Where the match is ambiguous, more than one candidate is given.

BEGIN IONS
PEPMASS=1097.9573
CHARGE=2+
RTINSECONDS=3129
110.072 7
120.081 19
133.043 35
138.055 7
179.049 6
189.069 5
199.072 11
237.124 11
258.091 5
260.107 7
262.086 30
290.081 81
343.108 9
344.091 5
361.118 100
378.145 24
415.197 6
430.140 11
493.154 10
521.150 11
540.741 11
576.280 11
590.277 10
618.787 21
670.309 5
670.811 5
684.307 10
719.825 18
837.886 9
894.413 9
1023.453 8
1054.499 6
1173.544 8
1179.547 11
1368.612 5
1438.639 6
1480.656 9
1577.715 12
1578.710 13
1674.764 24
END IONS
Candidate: C[Carbamidomethyl]EAC[Carbamidomethyl]PPGYSGPTHEGVGMAFA (90%)
Monoisotopic mass: 2193.8918 Da | Mass error: +3.8 ppm | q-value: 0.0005 | From protein: Cartilage oligomeric matrix protein (COMP, F6U3D3) | Position in protein: 155-175 | Species: Equus caballus | Precursor neutral mass: 2193.900 Da
Fragment ions: 361.118 is b(3), 290.081 is b(2), 133.043 is a(1), 262.086 is a(2), 1674.764 is y(17), 120.081 is immonium F, 1578.710 is y(16) M+1, 1577.715 is y(16), 237.124 is y(2), 521.150 is b(4), 493.154 is a(4), 343.108 is b(3)-18, 1480.656 is y(15), 837.886 is y(17)^2, 1173.544 is y(12), 260.107 is internal GMA, 110.072 is immonium H, 415.197 is internal PPGY, 258.091 is internal C[Carbamidomethyl]P, 189.069 is internal GM

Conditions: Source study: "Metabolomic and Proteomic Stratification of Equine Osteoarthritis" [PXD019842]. The material is from Equus caballus. Digestion was done with trypsin. Spectra from Q Exactive.